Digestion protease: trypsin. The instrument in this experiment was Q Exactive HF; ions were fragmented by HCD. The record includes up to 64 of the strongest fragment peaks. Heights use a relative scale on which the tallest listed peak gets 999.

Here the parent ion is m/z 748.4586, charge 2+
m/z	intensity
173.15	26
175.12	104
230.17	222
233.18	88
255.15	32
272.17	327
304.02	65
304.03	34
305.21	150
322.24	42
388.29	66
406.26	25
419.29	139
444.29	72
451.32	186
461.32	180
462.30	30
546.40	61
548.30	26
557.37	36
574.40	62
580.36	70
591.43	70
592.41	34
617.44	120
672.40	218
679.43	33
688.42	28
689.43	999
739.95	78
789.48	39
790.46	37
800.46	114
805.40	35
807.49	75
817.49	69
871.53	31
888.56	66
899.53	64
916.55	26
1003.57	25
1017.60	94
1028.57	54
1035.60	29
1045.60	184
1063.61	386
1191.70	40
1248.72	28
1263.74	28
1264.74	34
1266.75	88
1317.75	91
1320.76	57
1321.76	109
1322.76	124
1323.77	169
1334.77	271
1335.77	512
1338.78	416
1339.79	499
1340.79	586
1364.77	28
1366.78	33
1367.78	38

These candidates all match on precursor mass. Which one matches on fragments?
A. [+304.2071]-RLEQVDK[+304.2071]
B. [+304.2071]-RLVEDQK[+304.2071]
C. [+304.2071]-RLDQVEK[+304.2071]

Best fit: C
Totals of matched b and y ions: 5 for A, 5 for B and 11 for C.

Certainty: firm, 99%
Ions assigned:
  305.21 whole tag
  451.32 y1
  461.32 b1
  546.40 a2
  557.37 b2-NH3
  574.40 b2
  580.36 y2
  672.40 b3-NH3
  679.43 y3
  689.43 b3
  739.95 parent-NH3++
  789.48 y4-H2O
  790.46 y4-NH3
  800.46 b4-NH3
  807.49 y4
  817.49 b4
  888.56 a5
  899.53 b5-NH3
  916.55 b5
  1017.60 a6
  1028.57 b6-NH3
  1035.60 y6
  1045.60 b6